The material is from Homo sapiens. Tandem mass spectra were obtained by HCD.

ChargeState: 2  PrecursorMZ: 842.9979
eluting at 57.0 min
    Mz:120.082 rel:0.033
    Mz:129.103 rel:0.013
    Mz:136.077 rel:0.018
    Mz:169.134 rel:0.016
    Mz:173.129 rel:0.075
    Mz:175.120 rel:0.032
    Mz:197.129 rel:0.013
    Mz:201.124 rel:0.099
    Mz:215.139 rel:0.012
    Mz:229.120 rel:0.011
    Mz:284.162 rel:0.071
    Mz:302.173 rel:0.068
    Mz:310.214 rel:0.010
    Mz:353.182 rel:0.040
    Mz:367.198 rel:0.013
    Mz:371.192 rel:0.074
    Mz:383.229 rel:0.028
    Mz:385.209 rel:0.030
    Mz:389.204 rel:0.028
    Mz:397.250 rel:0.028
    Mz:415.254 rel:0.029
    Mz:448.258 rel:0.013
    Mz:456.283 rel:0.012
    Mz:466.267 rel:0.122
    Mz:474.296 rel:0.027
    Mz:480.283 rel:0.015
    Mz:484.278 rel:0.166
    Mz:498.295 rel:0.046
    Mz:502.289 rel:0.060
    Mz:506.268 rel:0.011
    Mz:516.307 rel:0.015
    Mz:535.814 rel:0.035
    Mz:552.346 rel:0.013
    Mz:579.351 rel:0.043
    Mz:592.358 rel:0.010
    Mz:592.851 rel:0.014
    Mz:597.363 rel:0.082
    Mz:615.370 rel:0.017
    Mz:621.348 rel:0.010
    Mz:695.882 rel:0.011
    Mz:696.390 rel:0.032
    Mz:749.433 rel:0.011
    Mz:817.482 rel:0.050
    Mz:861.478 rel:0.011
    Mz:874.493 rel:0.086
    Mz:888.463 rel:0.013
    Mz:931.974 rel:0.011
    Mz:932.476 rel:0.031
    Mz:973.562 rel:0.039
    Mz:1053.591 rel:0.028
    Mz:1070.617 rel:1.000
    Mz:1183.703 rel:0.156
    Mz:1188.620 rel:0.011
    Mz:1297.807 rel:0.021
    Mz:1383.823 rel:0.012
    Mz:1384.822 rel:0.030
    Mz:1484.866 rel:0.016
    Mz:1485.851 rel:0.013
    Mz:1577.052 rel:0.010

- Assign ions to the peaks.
  120.082 [imm F], 169.134 [int(PV-28)], 173.129 [a2], 175.120 [y1], 197.129 [int(PV)], 201.124 [b2], 284.162 [b3-18], 302.173 [b3], 310.214 [int(LPV)], 371.192 [b4-18], 389.204 [b4], 415.254 [int(TSLL)], 474.296 [a5], 484.278 [b5-18], 502.289 [b5], 535.814 [y9^2], 592.358 [y10^2], 597.363 [b6-18], 615.370 [b6], 621.348 [y4], 817.482 [y6], 874.493 [y7], 973.562 [y8], 1053.591 [y9-17], 1070.617 [y9], 1183.703 [y10], 1383.823 [y12], 1484.866 [y13]

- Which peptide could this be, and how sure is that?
  TVTSLLPVGPVLWFR
Est. probability: 99%

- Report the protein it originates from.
  Signal-regulatory protein gamma (SIRPG, Q9P1W8), residues 54 to 68.